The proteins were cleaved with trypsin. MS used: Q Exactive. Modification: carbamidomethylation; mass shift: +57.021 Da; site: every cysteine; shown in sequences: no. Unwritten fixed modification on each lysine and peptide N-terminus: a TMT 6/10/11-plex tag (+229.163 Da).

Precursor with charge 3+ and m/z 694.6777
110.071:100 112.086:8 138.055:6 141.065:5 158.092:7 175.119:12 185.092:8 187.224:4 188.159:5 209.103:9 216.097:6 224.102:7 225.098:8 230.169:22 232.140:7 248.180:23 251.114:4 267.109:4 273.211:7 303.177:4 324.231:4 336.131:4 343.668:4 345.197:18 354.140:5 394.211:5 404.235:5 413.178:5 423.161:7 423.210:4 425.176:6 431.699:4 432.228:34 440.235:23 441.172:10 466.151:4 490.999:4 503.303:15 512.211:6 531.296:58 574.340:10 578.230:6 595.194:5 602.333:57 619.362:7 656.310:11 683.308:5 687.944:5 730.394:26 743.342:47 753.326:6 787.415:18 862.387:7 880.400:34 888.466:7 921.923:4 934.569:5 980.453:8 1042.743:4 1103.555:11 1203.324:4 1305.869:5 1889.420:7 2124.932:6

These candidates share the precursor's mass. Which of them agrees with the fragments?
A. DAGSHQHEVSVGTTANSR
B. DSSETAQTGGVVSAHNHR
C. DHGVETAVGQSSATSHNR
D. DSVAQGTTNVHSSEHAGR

D; DSVAQGTTNVHSSEHAGR.

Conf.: very high
Assigned peaks:
ion	m/z
immonium H	110.071
immonium R-NH3	112.086
y1-NH3	158.092
y1	175.119
internal HA	209.103
internal TN	216.097
internal HS	225.098
cleaved tag	230.169
y2	232.140
internal EH	267.109
y3	303.177
internal SEH-H2O	336.131
b1	345.197
internal SEH	354.140
a2	404.235
y4-NH3	423.210
internal SEHA	425.176
y8-H2O(2+)	431.699
b2	432.228
y4	440.235
internal HSSE	441.172
a3	503.303
b3	531.296
a4	574.340
b4	602.333
y6	656.310
b5	730.394
y7	743.342
b6	787.415
y8-H2O	862.387
y8	880.400
b7	888.466
b9	1103.555